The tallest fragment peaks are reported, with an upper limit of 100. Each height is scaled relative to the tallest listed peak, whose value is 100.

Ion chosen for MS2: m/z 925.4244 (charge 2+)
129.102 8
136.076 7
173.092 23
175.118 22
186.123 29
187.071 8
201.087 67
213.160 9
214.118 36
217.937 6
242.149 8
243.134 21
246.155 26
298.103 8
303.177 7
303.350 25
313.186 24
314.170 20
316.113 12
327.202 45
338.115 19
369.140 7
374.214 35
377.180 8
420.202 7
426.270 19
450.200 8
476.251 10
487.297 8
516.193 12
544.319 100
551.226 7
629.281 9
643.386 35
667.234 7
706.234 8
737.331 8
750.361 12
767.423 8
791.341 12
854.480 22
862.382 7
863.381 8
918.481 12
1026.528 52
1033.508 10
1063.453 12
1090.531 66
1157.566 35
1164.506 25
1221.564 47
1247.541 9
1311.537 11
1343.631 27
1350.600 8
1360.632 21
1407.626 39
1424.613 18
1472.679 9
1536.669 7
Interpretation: AEIEGEMGDM(+15.99)QVGLQAR
Confidence: high
Modified residues: oxidation on M10 | Chemical formula: C74H124N22O29S2 | Bonds covered: 14 of 16 | Observed mass: 1848.834 Da | Residues whose order the peaks leave open: A1-E2, M10-Q11
Peak annotations:
175.118 → y1
246.155 → y2
374.214 → y3
487.297 → y4
544.319 → y5
643.386 → y6
918.481 → y8
1033.508 → y9
1090.531 → y10
1221.564 → y11
1350.600 → y12
1407.626 → y13
1536.669 → y14
201.087 → b2
314.170 → b3
629.281 → b6
854.480 → y8-CH4SO
1026.528 → y10-CH4SO
1157.566 → y11-CH4SO
1343.631 → y13-CH4SO
1472.679 → y14-CH4SO
173.092 → a2
187.071 → internal-EG
242.149 → internal-LQ
243.134 → internal-EI
298.103 → internal-EGE-H2O
313.186 → internal-LQA
316.113 → internal-EGE

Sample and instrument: Enzyme used for proteolysis: trypsin.